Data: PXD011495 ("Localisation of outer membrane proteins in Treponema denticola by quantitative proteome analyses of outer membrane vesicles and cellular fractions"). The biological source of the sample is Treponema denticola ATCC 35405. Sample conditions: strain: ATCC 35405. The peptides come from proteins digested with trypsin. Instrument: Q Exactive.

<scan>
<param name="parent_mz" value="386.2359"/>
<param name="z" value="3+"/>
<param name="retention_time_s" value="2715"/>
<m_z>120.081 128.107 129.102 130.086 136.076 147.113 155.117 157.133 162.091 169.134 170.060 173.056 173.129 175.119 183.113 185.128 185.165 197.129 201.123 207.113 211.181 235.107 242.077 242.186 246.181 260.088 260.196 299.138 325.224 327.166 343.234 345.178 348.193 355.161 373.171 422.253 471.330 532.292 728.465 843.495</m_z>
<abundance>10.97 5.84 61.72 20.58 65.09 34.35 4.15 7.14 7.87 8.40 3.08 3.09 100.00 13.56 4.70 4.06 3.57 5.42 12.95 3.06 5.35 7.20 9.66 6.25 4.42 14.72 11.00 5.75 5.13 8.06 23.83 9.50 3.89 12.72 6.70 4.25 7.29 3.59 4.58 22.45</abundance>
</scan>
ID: ISLDGSIKPVK, very high
Modified residues: none
Elemental formula: C52H93N13O16
Theoretical neutral mass: 1155.6863 Da
Mass error: -0.4 ppm
Cleavages seen: 7 of 10
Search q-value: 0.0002
Protein: Uncharacterized protein (TDE_1327, Q73N29)
Residues: 307-317
Species: Treponema denticola
Neutral mass: 1155.686 Da
Order not fixed by the main ion series: I1-S2, G5-I7
Peak labels: y1 = 147.11, y2 = 246.18, y3 = 343.23, y4 = 471.33, y7 = 728.47, y8 = 843.50, y8(2+) = 422.25, b2 = 201.12, y1-18 = 129.10, y1-17 = 130.09, y3-18 = 325.22, b2-18 = 183.11, a2 = 173.13, PV-28 internal = 169.13, DG internal = 173.06, PV internal = 197.13, DGS-18 internal = 242.08, IK internal = 242.19, DGS internal = 260.09, SLDG internal = 373.17